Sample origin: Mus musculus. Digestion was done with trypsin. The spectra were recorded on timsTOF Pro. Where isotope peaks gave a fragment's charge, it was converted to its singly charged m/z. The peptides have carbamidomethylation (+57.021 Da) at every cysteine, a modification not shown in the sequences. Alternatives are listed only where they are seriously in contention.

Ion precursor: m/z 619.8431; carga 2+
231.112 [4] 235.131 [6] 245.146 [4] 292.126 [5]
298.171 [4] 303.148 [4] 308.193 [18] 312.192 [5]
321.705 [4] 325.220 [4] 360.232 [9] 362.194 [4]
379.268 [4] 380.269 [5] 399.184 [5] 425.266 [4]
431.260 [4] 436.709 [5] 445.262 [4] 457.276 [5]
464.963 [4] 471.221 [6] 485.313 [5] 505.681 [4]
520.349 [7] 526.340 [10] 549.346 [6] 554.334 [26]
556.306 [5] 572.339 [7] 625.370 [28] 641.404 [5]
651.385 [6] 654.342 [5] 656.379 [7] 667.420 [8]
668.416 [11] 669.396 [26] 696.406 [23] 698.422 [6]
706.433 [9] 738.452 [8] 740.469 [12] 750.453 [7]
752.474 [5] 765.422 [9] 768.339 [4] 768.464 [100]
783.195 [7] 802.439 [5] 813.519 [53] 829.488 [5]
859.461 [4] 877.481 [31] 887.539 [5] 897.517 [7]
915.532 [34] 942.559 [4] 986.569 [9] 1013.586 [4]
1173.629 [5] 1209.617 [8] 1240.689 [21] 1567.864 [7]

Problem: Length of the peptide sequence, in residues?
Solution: Peptide length = 11 residues.

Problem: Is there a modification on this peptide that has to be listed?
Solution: The answer is no.

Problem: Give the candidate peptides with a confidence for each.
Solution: FTLPPLVFAAY [0.99]

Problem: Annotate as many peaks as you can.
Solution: b2-H2O at 231.112; int LPP at 308.193; int TLP at 312.192; y4 at 471.221; int PPLVF at 554.334; b5 at 556.306; int PPLVFA at 625.370; a6 at 641.404; b6-H2O at 651.385; b6 at 669.396; a7 at 740.469; b7-H2O at 750.453; b7 at 768.464; y8 at 877.481; a8 at 887.539; b8-H2O at 897.517; b8 at 915.532; b9 at 986.569

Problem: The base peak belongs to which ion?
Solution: Ion: b7. m/z: 768.464. Corresponds to the first 7 residues (FTLPPLV), charge 1+.